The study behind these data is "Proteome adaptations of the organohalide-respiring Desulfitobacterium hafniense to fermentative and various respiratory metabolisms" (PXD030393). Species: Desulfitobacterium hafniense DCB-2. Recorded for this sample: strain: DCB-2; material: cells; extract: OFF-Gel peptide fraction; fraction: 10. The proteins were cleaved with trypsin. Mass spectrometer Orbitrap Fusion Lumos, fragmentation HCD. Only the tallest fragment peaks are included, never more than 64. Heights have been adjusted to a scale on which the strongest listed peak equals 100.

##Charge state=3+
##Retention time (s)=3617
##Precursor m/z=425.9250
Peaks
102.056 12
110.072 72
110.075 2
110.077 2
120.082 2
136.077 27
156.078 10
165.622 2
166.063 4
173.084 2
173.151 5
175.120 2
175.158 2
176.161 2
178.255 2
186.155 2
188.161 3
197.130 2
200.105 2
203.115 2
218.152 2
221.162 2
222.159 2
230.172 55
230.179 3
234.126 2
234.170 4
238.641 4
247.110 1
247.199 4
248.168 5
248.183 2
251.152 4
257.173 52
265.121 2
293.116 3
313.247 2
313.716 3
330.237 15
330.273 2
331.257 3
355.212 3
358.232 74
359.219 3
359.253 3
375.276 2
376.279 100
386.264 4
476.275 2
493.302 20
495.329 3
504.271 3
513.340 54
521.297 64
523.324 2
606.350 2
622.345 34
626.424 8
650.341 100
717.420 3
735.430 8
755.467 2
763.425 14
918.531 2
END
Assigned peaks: 376.279 (y1 +K[TMT6plex]); 513.340 (y2 +H); 257.173 (y2++); 626.424 (y3 +L); 313.716 (y3++); 755.467 (y4 +E); 521.297 (b3 +[TMT6plex]-AYG); 650.341 (b4 +E); 763.425 (b5 +L); 359.253 (y1-NH3); 495.329 (y2-H2O); 493.302 (a3); 622.345 (a4); 735.430 (a5); 251.152 (internal-LH); 102.056 (imm. E); 110.072 (imm. H); 136.077 (imm. Y); 230.172 (intact tag)
Proposed sequence: [TMT6plex]-AYGELHK[TMT6plex] (0.60)